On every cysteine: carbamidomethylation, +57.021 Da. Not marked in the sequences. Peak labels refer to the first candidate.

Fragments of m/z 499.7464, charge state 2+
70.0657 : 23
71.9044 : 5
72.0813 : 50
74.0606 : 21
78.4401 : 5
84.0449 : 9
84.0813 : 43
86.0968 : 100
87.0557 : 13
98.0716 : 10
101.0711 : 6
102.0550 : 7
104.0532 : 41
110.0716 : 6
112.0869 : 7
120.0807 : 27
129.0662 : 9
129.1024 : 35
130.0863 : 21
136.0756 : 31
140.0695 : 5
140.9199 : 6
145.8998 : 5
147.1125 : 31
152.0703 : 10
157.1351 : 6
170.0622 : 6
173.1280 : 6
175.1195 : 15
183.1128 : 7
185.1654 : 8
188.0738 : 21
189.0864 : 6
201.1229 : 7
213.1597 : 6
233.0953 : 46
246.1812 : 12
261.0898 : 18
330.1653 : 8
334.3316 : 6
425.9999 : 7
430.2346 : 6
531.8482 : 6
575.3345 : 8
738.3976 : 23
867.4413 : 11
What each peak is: 147.1125 = y1; 246.1812 = y2; 575.3345 = y5; 738.3976 = y6; 867.4413 = y7; 261.0898 = b2; 129.1024 = y1-H2O; 130.0863 = y1-NH3; 233.0953 = a2; 173.1280 = int SI-CO; 183.1128 = int SI-H2O; 201.1229 = int SI; 330.1653 = int SIE; 72.0813 = imm(V); 84.0449 = imm(E-H2O); 84.0813 = imm(K-NH3); 86.0968 = imm(L/I); 102.0550 = imm(E); 104.0532 = imm(M); 136.0756 = imm(Y)
First choice: MEYSIEVK [confident, 99%]
Modifications: none; Formula: C44H71N9O15S; Share of listed intensity explained: 67%; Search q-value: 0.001; Source protein: NIF system FeS cluster assembly NifU N-terminal domain-containing protein (HMP0721_1176, E6MGP3); Residues: 1-8; Precursor neutral mass: 997.478 Da

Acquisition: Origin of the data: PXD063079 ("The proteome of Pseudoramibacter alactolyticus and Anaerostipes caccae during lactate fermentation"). The study covers Anaerostipes caccae and Pseudoramibacter alactolyticus. Recorded for this sample: material: cells; time: mid-exponential phase. Proteolytic enzyme: trypsin. Instrument used: Q Exactive. Fragmentation used: HCD.